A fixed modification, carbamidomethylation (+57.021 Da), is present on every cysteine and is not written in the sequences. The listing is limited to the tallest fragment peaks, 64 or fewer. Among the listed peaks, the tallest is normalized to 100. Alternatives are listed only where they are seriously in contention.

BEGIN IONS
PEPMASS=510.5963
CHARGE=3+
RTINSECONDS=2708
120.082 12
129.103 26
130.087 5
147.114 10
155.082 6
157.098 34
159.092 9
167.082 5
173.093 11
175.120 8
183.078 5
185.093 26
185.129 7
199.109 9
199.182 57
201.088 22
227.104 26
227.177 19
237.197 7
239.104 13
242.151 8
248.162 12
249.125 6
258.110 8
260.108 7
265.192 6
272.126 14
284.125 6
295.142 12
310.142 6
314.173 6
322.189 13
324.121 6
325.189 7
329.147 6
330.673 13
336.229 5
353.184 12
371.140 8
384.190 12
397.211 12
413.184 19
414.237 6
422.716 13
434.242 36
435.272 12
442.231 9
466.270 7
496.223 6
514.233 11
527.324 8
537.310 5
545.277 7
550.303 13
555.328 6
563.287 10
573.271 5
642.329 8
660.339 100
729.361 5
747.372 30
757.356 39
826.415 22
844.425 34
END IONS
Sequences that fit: {"LLAEAGMPSPEWTK": "99%"}
PTMs: none
Calculated monoisotopic mass: 1528.7596 Da
Mass error: +4.9 ppm
Intensity explained: 70%
Bonds covered: 8 of 13
Organism: Homo sapiens
Peak assignments: y1-H2O 129.103 | y1-NH3 130.087 | y1 147.114 | internal PS-CO 157.098 | W immonium 159.092 | internal PS-H2O 167.082 | internal AE-CO 173.093 | internal AE-H2O 183.078 | internal PS 185.093 | internal LA 185.129 | internal PE-CO 199.109 | a2 199.182 | internal AE 201.088 | internal PE 227.104 | b2 227.177 | y2 248.162 | internal EAG 258.110 | internal AGM 260.108 | internal AEA 272.126 | internal LAE 314.173 | internal AEAG 329.147 | y5²⁺ 330.673 | internal PEW 413.184 | y7²⁺ 422.716 | y3 434.242 | internal PEWT 514.233 | b6-H2O 537.310 | y4-H2O 545.277 | y4 563.287 | y5-H2O 642.329 | y5 660.339 | y6-H2O 729.361 | y6 747.372 | y7-H2O 826.415 | y7 844.425

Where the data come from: The biological material was derived from Homo sapiens. Proteolysis: trypsin. Fragmentation used: HCD.